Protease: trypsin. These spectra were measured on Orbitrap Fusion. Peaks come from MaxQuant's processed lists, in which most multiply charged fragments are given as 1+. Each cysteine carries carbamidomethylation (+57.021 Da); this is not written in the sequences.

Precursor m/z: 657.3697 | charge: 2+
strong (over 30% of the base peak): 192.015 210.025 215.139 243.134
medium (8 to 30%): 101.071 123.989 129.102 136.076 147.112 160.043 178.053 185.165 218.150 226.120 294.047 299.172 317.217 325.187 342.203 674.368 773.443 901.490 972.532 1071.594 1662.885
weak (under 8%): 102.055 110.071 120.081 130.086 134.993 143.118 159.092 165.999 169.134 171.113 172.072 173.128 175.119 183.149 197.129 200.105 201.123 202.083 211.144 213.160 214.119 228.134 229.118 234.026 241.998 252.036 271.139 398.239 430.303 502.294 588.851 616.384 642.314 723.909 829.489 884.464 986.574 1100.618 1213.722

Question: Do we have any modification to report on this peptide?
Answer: No modification to report.

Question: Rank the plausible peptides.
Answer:
1) IEVAQVEDIVAK [99%]

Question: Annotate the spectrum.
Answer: 243.134 = b2 | 215.139 = a2 | 972.532 = y9 | 1071.594 = y10 | 773.443 = y7 | 342.203 = b3 | 101.071 = imm Q | 674.368 = y6 | 129.102 = y1-H2O | 218.150 = y2 | 147.112 = y1 | 901.490 = y8 | 317.217 = y3 | 299.172 = int(VAQ) | 201.123 = y2-NH3 | 884.464 = y8-NH3 | 130.086 = y1-NH3 | 102.055 = imm E | 398.239 = int(VAQV) | 430.303 = y4

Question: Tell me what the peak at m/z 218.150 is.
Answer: The m/z 218.150 peak is y2, meaning the last 2 residues (AK), charge 1+.

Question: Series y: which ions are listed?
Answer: y1, y2, y3, y4, y6, y7, y8, y9 and y10.

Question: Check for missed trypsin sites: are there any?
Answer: None present.